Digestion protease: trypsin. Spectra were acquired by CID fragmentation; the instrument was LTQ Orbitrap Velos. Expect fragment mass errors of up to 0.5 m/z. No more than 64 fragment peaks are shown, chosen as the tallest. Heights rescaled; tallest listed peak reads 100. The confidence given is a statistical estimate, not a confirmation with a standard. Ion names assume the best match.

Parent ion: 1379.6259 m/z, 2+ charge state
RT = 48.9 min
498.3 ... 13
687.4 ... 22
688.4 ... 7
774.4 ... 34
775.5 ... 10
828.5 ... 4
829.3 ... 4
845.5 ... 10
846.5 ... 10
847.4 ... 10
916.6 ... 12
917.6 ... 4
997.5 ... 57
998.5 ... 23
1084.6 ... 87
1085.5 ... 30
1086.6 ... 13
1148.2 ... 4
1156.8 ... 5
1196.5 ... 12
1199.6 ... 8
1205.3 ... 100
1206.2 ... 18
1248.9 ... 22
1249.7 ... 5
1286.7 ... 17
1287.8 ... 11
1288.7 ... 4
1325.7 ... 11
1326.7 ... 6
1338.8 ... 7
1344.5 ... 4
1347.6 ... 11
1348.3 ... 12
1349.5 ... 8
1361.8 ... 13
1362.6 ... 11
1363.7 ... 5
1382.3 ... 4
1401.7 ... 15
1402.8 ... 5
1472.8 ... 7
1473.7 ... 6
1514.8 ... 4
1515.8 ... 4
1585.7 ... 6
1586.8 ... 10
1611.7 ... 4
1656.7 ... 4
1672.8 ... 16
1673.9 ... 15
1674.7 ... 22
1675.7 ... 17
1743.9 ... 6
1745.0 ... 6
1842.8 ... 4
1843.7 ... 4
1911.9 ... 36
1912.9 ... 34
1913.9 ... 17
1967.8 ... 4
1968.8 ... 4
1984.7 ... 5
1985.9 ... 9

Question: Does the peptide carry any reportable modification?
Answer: Yes. Mods: oxidation on M1.

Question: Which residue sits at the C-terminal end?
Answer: Arginine (R).

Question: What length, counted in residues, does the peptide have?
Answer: Its length is 29 residues.

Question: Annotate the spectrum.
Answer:
y26^2+	1205.3
y12	1084.6
b10-18	997.5
y21	1911.9
y21 iso1	1912.9
y8	774.4
y12 iso1	1085.5
b10-18 iso1	998.5
y27^2+	1248.9
b17	1674.7
y7	687.4
y14	1286.7
b17 iso1	1675.7
y18	1672.8
y15	1401.7
y18 iso1	1673.9
y10	916.6
y14 iso1	1287.8
b8	847.4
y9	845.5
y8 iso1	775.5
y13	1199.6
b15	1472.8
y7 iso1	688.4
y19	1743.9
b15 iso1	1473.7
y19 iso1	1745.0
y17	1585.7
y25^2+	1156.8
y15 iso1	1402.8
b21	1984.7
b19 iso1	1843.7
b17-18	1656.7
y10 iso1	917.6
y16	1514.8
y16 iso1	1515.8
b19	1842.8
b8-18	829.3
y9-17	828.5

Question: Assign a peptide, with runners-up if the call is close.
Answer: M[Oxidation]DSPPSTDPAASALDSDPAAASPSASGLR (99%)

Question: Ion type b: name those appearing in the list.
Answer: b8, b15, b17, b19 and b21.